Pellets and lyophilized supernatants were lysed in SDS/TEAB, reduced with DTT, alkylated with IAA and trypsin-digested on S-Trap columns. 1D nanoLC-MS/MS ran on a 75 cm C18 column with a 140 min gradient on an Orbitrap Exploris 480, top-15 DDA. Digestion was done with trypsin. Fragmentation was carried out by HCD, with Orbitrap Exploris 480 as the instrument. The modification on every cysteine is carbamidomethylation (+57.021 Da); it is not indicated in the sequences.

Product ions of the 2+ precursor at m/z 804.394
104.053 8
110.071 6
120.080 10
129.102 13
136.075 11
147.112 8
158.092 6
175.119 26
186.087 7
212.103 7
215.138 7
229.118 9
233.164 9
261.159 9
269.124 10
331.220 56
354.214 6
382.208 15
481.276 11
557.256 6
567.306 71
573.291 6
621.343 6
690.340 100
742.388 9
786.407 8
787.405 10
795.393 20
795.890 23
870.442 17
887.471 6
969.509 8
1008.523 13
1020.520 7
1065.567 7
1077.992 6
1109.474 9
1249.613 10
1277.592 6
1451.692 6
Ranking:
1) IDMDFVQAELDRR (good)
PTMs: none | Elemental formula: C68H110N20O23S | Share of listed intensity explained: 63% | Bond coverage: 5 of 12 | Protein: Chorismate synthase (aroC, A0A6N2RBV6) | Protein positions: 35-47 | Species: Bacteroides intestinalis | Observed mass: 1606.773 Da | Order not shown by the fragments: I1-D2, M3-D4, F5-V6, Q7-D11
Fragment assignments:
104.053 8 Imm-M
110.071 6 unassigned
120.080 10 Imm-F
129.102 13 unassigned
136.075 11 unassigned
147.112 8 unassigned
158.092 6 y1-NH3
175.119 26 y1
186.087 7 unassigned
212.103 7 unassigned
215.138 7 unassigned
229.118 9 b2
233.164 9 unassigned
261.159 9 unassigned
269.124 10 unassigned
331.220 56 y2
354.214 6 unassigned
382.208 15 unassigned
481.276 11 unassigned
557.256 6 unassigned
567.306 71 y9 2+
573.291 6 unassigned
621.343 6 unassigned
690.340 100 y11 2+
742.388 9 y6-NH3
786.407 8 unassigned
787.405 10 unassigned
795.393 20 precursor-H2O 2+
795.890 23 precursor-H2O 2+ iso1
870.442 17 y7-NH3
887.471 6 y7
969.509 8 y8-NH3
1008.523 13 unassigned
1020.520 7 unassigned
1065.567 7 unassigned
1077.992 6 unassigned
1109.474 9 unassigned
1249.613 10 unassigned
1277.592 6 unassigned
1451.692 6 unassigned